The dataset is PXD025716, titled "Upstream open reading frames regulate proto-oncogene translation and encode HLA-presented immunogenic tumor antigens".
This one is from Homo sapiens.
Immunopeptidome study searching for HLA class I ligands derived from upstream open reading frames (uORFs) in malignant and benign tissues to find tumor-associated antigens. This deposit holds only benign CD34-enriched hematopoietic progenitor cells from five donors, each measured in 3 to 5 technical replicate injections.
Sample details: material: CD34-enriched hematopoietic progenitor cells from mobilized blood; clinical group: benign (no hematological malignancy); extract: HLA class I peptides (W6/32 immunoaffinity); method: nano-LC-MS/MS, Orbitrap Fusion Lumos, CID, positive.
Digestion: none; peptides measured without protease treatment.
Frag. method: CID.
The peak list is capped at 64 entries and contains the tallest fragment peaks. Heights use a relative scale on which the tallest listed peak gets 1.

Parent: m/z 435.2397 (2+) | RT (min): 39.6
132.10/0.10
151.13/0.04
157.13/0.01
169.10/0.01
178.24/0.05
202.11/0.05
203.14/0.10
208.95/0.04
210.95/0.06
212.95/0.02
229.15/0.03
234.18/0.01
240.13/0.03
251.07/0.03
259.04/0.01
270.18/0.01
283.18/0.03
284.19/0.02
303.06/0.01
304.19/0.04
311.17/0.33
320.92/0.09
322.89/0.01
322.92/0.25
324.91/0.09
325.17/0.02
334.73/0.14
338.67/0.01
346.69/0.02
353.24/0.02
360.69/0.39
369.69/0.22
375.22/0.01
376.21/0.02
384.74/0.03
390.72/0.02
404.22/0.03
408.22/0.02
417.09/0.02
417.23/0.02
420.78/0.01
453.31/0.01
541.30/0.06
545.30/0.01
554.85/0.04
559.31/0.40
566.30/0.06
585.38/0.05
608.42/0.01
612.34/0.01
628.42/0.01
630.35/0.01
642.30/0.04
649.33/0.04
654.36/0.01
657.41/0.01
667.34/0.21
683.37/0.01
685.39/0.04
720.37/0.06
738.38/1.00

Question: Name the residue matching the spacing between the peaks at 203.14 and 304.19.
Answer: Spacing 101.05 -> threonine (T), residue mass 101.05.

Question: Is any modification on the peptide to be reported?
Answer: No, none.

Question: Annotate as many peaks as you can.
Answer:
132.10 y1 +L
203.14 y2 +A
304.19 y3 +T
375.22 y4 +A
559.31 y6 +PS
630.35 y7 +A
169.10 b2 +AP
240.13 b3 +A
311.17 b4 +A
408.22 b5 +P
566.30 b7 +SA
667.34 b8 +T
738.38 b9 +A
541.30 y6-18
612.34 y7-18
683.37 y8-18
649.33 b8-18
720.37 b9-18
283.18 a4

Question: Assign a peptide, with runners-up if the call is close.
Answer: APAAPSATAL
Posterior probability: 0.99
Also possible: none